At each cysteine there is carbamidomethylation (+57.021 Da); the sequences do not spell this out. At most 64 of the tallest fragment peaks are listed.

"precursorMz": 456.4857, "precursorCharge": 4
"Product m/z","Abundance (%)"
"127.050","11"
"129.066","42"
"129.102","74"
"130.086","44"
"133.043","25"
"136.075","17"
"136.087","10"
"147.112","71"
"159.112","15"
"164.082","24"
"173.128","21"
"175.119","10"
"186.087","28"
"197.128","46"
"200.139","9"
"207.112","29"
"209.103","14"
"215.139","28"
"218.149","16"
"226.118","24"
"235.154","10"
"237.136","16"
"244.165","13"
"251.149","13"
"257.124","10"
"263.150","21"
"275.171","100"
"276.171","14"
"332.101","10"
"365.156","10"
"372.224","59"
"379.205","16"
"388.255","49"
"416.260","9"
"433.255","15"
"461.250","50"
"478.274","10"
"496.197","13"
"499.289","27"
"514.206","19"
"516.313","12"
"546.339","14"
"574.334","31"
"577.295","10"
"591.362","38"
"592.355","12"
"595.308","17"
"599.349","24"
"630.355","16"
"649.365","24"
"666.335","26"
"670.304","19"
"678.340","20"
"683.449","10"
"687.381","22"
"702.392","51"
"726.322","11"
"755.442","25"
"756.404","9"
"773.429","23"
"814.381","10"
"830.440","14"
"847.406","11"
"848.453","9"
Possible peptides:
1. EIVHIQAGQCGNQIGAK: tentative, 50%
2. EIVHLQAGQCGNQIGAK: tentative, 50%
These differ only by I and L, which have the same mass.
Neutral mass: 1821.914 Da
Matched peaks (top candidate):
y1-H2O+: 129.102
y1-NH3+: 130.086
immonium C(cam): 133.043
y1+: 147.112
y2-H2O+: 200.139
a2+: 215.139
y2+: 218.149
internal QAG: 257.124
y3+: 275.171
internal CGN: 332.101
internal HIQ: 379.205
y4+: 388.255
b4-H2O+: 461.250
internal VHIQ: 478.274
y5-NH3+: 499.289
y5+: 516.313
b5-H2O+: 574.334
y6+: 630.355
y7+: 687.381
b6-H2O+: 702.392
b7-H2O+: 773.429
y8+: 847.406
b8+: 848.453

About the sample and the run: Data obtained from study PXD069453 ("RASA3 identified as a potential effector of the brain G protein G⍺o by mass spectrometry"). The origin of the sample is Mus musculus. The protease used was trypsin. The instrument was Q Exactive Plus, and the fragmentation method was HCD.